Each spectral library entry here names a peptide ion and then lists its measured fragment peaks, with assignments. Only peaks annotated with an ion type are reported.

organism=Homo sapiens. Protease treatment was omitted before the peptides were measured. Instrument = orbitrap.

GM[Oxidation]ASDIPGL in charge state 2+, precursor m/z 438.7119
70.066 = 1000 (immonium P)
86.097 = 510 (immonium L/I)
88.040 = 13 (immonium D)
127.087 = 56 (internal PG-CO)
132.103 = 185 (y1)
141.066 = 21 (b2-CH4SO)
155.082 = 289 (internal PG)
171.114 = 33 (y2-H2O)
189.124 = 107 (y2)
191.085 = 14 (internal M[Oxidation]A-CO)
205.065 = 172 (b2)
212.104 = 16 (b3-CH4SO)
219.080 = 44 (internal M[Oxidation]A)
256.095 = 38 (internal ASD-H2O)
268.167 = 22 (y3-H2O)
274.105 = 43 (internal ASD)
276.102 = 80 (b3)
286.177 = 757 (y3)
345.123 = 17 (b4-H2O)
363.137 = 26 (b4)
387.186 = 16 (internal ASDI)
399.265 = 12 (y4)
421.139 = 35 (internal M[Oxidation]ASD)
460.150 = 67 (b5-H2O)
478.161 = 90 (b5)
527.247 = 129 (b6-CH4SO)
563.250 = 40 (a6)
573.237 = 41 (b6-H2O)
591.245 = 52 (b6)
P(correct): 99%

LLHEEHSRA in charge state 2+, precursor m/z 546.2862
84.045 = 30 (immonium E-H2O)
86.097 = 142 (immonium L/I)
102.056 = 27 (immonium E)
110.072 = 357 (immonium H)
199.181 = 147 (a2)
227.179 = 13 (b2)
239.114 = 27 (internal HE-CO)
249.098 = 23 (internal HE-H2O)
251.152 = 46 (internal LH)
267.110 = 80 (internal HE)
333.187 = 43 (y3)
346.225 = 36 (b3-H2O)
364.235 = 150 (b3)
378.141 = 14 (internal HEE-H2O)
396.156 = 17 (internal HEE)
424.194 = 28 (y7-H2O++)
424.686 = 23 (y7-NH3++)
433.201 = 1000 (y7++)
470.248 = 106 (y4)
480.738 = 15 (y8-H2O++)
489.743 = 189 (y8++)
501.765 = 13 (b8++)
537.278 = 40 (parent-H2O++)
599.292 = 188 (y5)
622.323 = 25 (b5)
710.321 = 31 (y6-H2O)
711.309 = 24 (y6-NH3)
728.333 = 397 (y6)
848.376 = 16 (y7-NH3)
865.394 = 212 (y7)
P(correct): 99%

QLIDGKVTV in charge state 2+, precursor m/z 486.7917
74.061 = 71 (immonium T)
84.045 = 92 (immonium Q-NH3)
84.081 = 106 (immonium K-NH3)
86.097 = 1000 (immonium L/I)
101.072 = 64 (a1)
118.087 = 102 (y1)
201.124 = 121 (y2-H2O)
214.156 = 256 (a2)
219.134 = 197 (y2)
224.140 = 155 (b2-H2O)
225.124 = 37 (b2-NH3)
242.150 = 78 (b2)
286.142 = 23 (internal IDG)
301.151 = 83 (internal DGK)
337.224 = 28 (b3-H2O)
338.210 = 23 (b3-NH3)
355.236 = 23 (b3)
368.723 = 61 (b7-H2O++)
386.242 = 23 (internal GKVT)
400.220 = 163 (internal DGKV)
414.238 = 56 (internal IDGK)
419.245 = 43 (b8-H2O++)
428.251 = 46 (b8++)
452.250 = 70 (b4-H2O)
477.786 = 158 (parent-H2O++)
503.321 = 115 (y5)
509.273 = 26 (b5-H2O)
600.332 = 28 (y6-H2O)
618.346 = 161 (y6)
637.368 = 96 (b6-H2O)
731.427 = 48 (y7)
P(correct): 99%

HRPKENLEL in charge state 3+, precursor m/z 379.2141
84.045 = 216 (immonium E-H2O)
84.082 = 105 (immonium K-NH3)
86.097 = 1000 (immonium L/I)
87.056 = 21 (immonium N)
102.056 = 241 (immonium E)
110.072 = 185 (immonium H)
112.088 = 23 (immonium R-NH3)
132.102 = 480 (y1)
200.141 = 30 (internal NL-CO)
228.137 = 17 (internal NL)
243.135 = 159 (y2-H2O)
260.160 = 26 (b4++)
277.141 = 198 (b2-NH3)
294.168 = 314 (b2)
315.678 = 102 (b5-H2O++)
324.684 = 38 (b5++)
373.192 = 229 (b6-NH3++)
381.705 = 254 (b6++)
429.240 = 27 (b7-H2O++)
429.736 = 112 (b7-NH3++)
469.239 = 21 (internal PKEN)
494.254 = 34 (b8-NH3++)
502.770 = 77 (b8++)
519.315 = 18 (b4)
582.327 = 43 (internal PKENL)
648.353 = 79 (b5)
745.373 = 28 (b6-NH3)
762.408 = 48 (b6)
847.495 = 640 (a7)
875.488 = 512 (b7)
P(correct): 99%